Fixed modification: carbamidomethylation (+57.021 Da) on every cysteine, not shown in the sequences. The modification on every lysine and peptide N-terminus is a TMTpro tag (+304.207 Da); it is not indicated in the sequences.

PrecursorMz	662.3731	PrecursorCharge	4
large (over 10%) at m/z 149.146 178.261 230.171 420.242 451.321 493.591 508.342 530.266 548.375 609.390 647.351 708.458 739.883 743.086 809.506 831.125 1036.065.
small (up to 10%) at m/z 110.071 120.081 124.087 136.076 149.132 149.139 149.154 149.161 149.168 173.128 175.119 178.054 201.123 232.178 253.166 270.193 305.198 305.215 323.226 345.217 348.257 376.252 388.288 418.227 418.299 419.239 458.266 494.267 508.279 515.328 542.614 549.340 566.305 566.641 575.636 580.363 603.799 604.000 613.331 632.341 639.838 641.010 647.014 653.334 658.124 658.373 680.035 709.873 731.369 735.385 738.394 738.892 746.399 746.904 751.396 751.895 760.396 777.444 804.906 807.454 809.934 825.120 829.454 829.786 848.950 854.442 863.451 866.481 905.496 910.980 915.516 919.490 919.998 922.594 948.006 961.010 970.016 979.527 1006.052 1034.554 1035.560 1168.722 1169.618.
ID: DIRPEYREDFVLTVTGK, probability 99%
Mass error: -1.5 ppm; Explained intensity: 56%; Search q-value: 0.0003; Protein's organism: Mus musculus; Precursor neutral mass: 2645.463 Da; Order taken from the database: I2-R3, P4-E5, Y6-D9
Fragment matches: 120.081 -> F immonium | 136.076 -> Y immonium | 173.128 -> internal-TV-CO | 201.123 -> internal-TV | 270.193 -> internal-IR | 305.198 -> y(3) 2+ | 305.215 -> whole tag | 345.217 -> b(3) 2+ | 420.242 -> b(1) | 451.321 -> y(1) | 458.266 -> b(5) 2+ | 493.591 -> b(9) 3+ | 508.342 -> y(2) | 542.614 -> b(10) 3+ | 575.636 -> b(11) 3+ | 609.390 -> y(3) | 613.331 -> b(12) 3+ | 647.014 -> b(13) 3+ | 647.351 -> b(13) 3+ isotope | 658.124 -> prec-NH3 4+ | 658.373 -> prec-NH3 4+ isotope | 680.035 -> b(14) 3+ | 708.458 -> y(4) | 731.369 -> b(9)-NH3 2+ | 739.883 -> b(9) 2+ | 743.086 -> y(16) 3+ | 804.906 -> b(10)-NH3 2+ | 809.506 -> y(5) | 854.442 -> b(11)-NH3 2+ | 866.481 -> y(12) 2+ | 910.980 -> b(12)-NH3 2+ | 915.516 -> b(5) | 919.490 -> b(12) 2+ | 919.998 -> b(12) 2+ isotope | 922.594 -> y(6) | 961.010 -> b(13)-H2O 2+ | 970.016 -> b(13) 2+ | 979.527 -> y(14) 2+ | 1168.722 -> y(8)

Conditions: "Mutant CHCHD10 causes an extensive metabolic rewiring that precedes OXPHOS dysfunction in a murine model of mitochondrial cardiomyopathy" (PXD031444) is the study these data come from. Sample from Mus musculus. Conditions of this sample: material: heart. Enzyme used for proteolysis: trypsin. These are HCD spectra acquired on Orbitrap Fusion Lumos.